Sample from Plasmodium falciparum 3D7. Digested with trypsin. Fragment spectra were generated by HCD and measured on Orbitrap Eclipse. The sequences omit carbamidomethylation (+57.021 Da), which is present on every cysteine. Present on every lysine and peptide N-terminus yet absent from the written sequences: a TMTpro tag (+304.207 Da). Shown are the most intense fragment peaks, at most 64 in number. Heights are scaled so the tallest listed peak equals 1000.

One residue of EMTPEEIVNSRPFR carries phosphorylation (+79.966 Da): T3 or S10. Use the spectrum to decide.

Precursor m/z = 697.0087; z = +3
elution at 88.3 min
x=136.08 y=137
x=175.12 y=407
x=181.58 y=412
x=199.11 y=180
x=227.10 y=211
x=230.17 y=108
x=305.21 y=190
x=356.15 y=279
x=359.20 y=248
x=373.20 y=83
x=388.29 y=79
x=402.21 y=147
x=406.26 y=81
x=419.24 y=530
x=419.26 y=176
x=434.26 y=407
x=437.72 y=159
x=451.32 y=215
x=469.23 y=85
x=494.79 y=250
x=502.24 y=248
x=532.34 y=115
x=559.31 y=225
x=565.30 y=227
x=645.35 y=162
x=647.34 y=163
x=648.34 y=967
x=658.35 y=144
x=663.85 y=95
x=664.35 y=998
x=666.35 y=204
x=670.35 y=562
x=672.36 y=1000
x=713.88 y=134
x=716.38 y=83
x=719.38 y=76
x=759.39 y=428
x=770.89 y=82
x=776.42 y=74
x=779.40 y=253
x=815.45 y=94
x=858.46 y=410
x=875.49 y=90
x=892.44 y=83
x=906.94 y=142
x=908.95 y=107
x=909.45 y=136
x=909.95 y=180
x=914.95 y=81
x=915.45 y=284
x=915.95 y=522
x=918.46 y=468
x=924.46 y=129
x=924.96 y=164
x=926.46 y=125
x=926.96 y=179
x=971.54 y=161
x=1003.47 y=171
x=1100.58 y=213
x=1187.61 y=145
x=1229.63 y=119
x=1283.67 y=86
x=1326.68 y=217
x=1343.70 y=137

Take y8++ at 494.79, y9++ at 559.31 and y11++ at 672.36: this evidence fits T3 and not S10. The modification lies on T3, hence EMT[Phospho]PEEIVNSRPFR.

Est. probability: 0.99
Assigned peaks: y1 175.12, internal PE-CO 199.11, internal PE 227.10, intact tag 305.21, internal PEE 356.15, y3-NH3 402.21, a1 406.26, y3 419.24, b1 434.26, internal PEEI 469.23, y8++ 494.79, y9++ 559.31, b2 565.30, y5-NH3 645.35, b3-H3PO4 648.34, y11-NH3++ 663.85, p-H3PO4+++ 664.35, y11++ 672.36, y12-H3PO4++ 713.88, y6-NH3 759.39, y6 776.42, y13-H3PO4++ 779.40, y7-NH3 858.46, y7 875.49, y8-NH3 971.54, b6-H3PO4 1003.47, y9-NH3 1100.58, y10-NH3 1229.63, y11-NH3 1326.68, y11 1343.70